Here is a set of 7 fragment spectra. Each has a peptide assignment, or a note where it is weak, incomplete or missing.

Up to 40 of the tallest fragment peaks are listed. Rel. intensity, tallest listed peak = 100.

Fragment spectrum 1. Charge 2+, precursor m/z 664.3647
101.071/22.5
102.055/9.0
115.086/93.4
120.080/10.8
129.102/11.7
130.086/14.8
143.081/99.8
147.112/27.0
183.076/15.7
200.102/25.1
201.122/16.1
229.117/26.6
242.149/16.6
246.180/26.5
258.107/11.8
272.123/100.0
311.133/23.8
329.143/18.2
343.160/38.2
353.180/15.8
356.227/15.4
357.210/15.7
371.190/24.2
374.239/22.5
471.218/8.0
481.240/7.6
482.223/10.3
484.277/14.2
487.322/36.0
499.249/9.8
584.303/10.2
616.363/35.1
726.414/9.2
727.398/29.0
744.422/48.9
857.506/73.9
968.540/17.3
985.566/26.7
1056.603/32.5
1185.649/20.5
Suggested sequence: [Carbamyl]-VEAQLQELQVK
Certainty: probable, 90%
Order not fixed by the main ion series: none
Assigned peaks: imm(Q) at 101.071, imm(E) at 102.055, a1 at 115.086, y1-H2O at 129.102, y1-NH3 at 130.086, b1 at 143.081, y1 at 147.112, int(AQ) at 200.102, int(QL) at 242.149, y2 at 246.180, int(QE) at 258.107, b2 at 272.123, int(EAQ-H2O) at 311.133, int(EAQ) at 329.143, b3 at 343.160, int(LQE-H2O) at 353.180, y3-H2O at 356.227, y3-NH3 at 357.210, int(LQE) at 371.190, y3 at 374.239, b4 at 471.218, y8-H2O^2 at 484.277, y4 at 487.322, int(QLQE) at 499.249, b5 at 584.303, y5 at 616.363, y6-H2O at 726.414, y6-NH3 at 727.398, y6 at 744.422, y7 at 857.506, y8-NH3 at 968.540, y8 at 985.566, y9 at 1056.603, y10 at 1185.649

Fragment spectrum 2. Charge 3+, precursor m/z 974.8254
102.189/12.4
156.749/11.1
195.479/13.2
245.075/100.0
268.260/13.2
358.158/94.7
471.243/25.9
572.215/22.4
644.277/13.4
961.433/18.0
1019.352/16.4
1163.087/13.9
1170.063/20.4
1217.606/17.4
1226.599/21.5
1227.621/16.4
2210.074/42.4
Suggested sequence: DELILEGNDIELVSNSAALIQQATTVK + a calcium ion in place of two protons (+37.947 Da) (site open)
Certainty: possible, 40%
Not ruled out: something else (possible, 60%)
Assigned peaks: b2 at 245.075, b3 at 358.158, b4 at 471.243, y22^2 at 1170.063, y23-H2O^2 at 1217.606, y23^2 at 1226.599, y21 at 2210.074

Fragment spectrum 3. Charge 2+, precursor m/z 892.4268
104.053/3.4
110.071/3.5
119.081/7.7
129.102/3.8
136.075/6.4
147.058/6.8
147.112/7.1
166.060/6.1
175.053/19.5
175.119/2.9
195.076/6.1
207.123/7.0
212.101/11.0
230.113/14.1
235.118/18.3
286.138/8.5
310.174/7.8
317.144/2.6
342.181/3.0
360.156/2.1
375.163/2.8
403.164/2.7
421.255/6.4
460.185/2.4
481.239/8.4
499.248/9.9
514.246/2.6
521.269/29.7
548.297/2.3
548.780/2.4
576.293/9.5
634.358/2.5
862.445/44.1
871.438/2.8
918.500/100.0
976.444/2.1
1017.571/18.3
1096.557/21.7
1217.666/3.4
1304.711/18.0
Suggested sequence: [Carbamyl]-MLDGLDPHPMLPNYK
Certainty: probable, 90%
Order not fixed by the main ion series: L2-D3, L5-D6, P7-H8, P9-M10, P12-N13
Assigned peaks: imm(M) at 104.053, imm(H) at 110.071, y1-H2O at 129.102, imm(Y) at 136.075, a1 at 147.058, y1 at 147.112, b1 at 175.053, int(LDG) at 286.138, y2 at 310.174, int(PML) at 342.181, int(PNY) at 375.163, b3 at 403.164, b4 at 460.185, y4 at 521.269, y9^2 at 548.780, int(PHPML) at 576.293, y5 at 634.358, y7 at 862.445, y9 at 1096.557

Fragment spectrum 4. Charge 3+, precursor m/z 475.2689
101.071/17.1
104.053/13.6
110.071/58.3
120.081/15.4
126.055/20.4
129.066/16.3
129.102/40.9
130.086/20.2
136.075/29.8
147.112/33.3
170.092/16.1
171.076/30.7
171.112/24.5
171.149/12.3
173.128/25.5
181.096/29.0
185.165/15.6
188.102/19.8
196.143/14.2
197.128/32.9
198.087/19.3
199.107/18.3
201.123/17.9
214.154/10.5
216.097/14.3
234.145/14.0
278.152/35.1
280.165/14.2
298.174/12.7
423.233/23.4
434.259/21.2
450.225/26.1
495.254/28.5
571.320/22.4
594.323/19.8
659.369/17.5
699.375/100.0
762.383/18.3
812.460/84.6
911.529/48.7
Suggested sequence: QSPTVVLGAHSLSK
Certainty: confident, 99%
Peptide ends: one end was not made by the enzyme | Order not fixed by the main ion series: Q1-S2, P3-V5, G8-A9, S11-L12
Assigned peaks: a1 at 101.071, imm(H) at 110.071, int(GA) at 129.066, y1-H2O at 129.102, y1-NH3 at 130.086, y1 at 147.112, int(LG) at 171.112, int(TV-CO) at 173.128, int(PT-H2O) at 181.096, a2 at 188.102, b2-H2O at 198.087, int(PT) at 199.107, int(TV) at 201.123, b2 at 216.097, y2 at 234.145, int(PTV-H2O) at 280.165, int(PTV) at 298.174, y4 at 434.259, b5-H2O at 495.254, y5 at 571.320, b6-H2O at 594.323, y7 at 699.375, y8 at 812.460, y9 at 911.529

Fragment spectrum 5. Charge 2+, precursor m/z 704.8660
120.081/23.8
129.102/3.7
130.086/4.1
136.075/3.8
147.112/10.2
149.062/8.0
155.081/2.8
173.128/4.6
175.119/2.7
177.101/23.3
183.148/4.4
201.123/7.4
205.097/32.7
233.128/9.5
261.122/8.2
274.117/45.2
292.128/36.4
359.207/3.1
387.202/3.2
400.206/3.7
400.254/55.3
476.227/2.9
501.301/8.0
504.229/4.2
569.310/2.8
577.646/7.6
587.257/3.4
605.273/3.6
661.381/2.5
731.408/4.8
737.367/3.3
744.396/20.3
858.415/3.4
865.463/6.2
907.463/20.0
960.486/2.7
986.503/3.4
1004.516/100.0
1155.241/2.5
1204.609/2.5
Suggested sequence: GFSLPYGWTPGVK
Certainty: confident, 99%
Peptide ends: one end was not made by the enzyme | Order not fixed by the main ion series: G1-F2, G7-W8, P10-V12
Assigned peaks: imm(F) at 120.081, y1-H2O at 129.102, y1-NH3 at 130.086, imm(Y) at 136.075, y1 at 147.112, int(PG) at 155.081, int(SL-CO) at 173.128, a2 at 177.101, int(SL) at 201.123, b2 at 205.097, int(PY-CO) at 233.128, int(PY) at 261.122, b3-H2O at 274.117, b3 at 292.128, b4-H2O at 387.202, y4 at 400.254, y5 at 501.301, int(PYGWT) at 605.273, y7 at 744.396, y8 at 907.463, y9-H2O at 986.503, y9 at 1004.516

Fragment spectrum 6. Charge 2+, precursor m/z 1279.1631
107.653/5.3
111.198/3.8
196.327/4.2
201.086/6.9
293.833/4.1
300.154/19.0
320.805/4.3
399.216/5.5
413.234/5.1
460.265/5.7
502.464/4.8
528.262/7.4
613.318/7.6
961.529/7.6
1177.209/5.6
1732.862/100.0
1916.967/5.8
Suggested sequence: EVAEVIALPVEQGNFPYLQWVR
Certainty: probable, 90%
Peptide ends: one end was not made by the enzyme | Order not fixed by the main ion series: E1-A3, E4-V5, A7-L8, P9-F15, P16-Q19, W20-R22
Assigned peaks: int(AE) at 201.086, b3 at 300.154, int(AEVI) at 413.234, y3 at 460.265, b5 at 528.262, y7 at 961.529, y14 at 1732.862, y16 at 1916.967

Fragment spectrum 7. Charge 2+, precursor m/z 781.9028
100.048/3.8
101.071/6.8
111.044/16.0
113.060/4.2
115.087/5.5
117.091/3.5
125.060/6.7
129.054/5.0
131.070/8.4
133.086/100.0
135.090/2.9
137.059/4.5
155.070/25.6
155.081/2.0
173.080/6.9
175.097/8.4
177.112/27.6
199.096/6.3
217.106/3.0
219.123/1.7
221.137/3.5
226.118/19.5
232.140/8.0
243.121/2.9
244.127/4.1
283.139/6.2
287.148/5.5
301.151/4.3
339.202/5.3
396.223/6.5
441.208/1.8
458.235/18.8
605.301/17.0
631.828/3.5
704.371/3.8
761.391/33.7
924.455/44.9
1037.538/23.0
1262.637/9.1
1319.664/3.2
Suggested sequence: [Carbamyl]-SLGPQLYGVFPEGR
Certainty: probable, 85%
Not ruled out: something else (unlikely, 15%)
Order not fixed by the main ion series: S1-L2, P4-Q5, P11-E12, G13-R14
Assigned peaks: imm(Q) at 101.071, int(GP) at 155.081, b2-H2O at 226.118, y2 at 232.140, b2 at 244.127, b3-H2O at 283.139, b3 at 301.151, int(PQL) at 339.202, int(LGPQ) at 396.223, y4-NH3 at 441.208, y4 at 458.235, y5 at 605.301, y11^2 at 631.828, y6 at 704.371, y7 at 761.391, y8 at 924.455, y9 at 1037.538, y11 at 1262.637, y12 at 1319.664

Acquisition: The sample derives from Homo sapiens. Digestion enzyme: trypsin. Instrument: Q Exactive. Charge deconvolution was applied to those fragments whose charge was readable.